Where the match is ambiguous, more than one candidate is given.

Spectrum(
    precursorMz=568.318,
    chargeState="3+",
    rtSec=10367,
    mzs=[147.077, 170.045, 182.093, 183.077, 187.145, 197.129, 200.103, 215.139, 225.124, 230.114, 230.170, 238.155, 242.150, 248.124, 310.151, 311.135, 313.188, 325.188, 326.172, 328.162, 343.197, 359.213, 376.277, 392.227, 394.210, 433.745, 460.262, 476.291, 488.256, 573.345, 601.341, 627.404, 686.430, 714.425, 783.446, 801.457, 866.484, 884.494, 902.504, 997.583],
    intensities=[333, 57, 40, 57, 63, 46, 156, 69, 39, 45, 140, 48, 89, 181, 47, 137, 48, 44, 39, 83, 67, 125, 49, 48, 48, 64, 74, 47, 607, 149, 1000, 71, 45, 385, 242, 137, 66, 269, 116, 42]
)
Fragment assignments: 147.077 = y1 +Q, 248.124 = y2 +T, 359.213 = b1 +[TMT6plex]-E, 488.256 = b2 +E, 601.341 = b3 +L, 714.425 = b4 +I, 801.457 = b5 +S, 902.504 = b6 +T, 230.114 = y2-H2O, 343.197 = y3-H2O, 783.446 = b5-H2O, 884.494 = b6-H2O, 997.583 = b7-H2O, 460.262 = a2, 573.345 = a3, 686.430 = a4, 187.145 = internal-TL-CO, 197.129 = internal-TL-H2O, 200.103 = internal-QA, 215.139 = internal-TL, 242.150 = internal-LQ, 313.188 = internal-LQA, 328.162 = internal-QAQ, 230.170 = whole tag
Suggested sequence: [TMT6plex]-EELISTLQAQLTQ 0.99
Chemical formula: C71[13C]4H128N17[15N]O26
Calculated mass: 1701.9352 Da
Intensity explained: 83%
Backbone bonds with an ion: 8 of 12
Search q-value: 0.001
Protein's organism: Homo sapiens
Observed mass: 1701.932 Da
Cleavage: one end was not made by the enzyme

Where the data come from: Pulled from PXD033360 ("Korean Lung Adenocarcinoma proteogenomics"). Organism of origin: Homo sapiens. Digested with trypsin. Fragmentation by HCD; spectra measured on Q Exactive.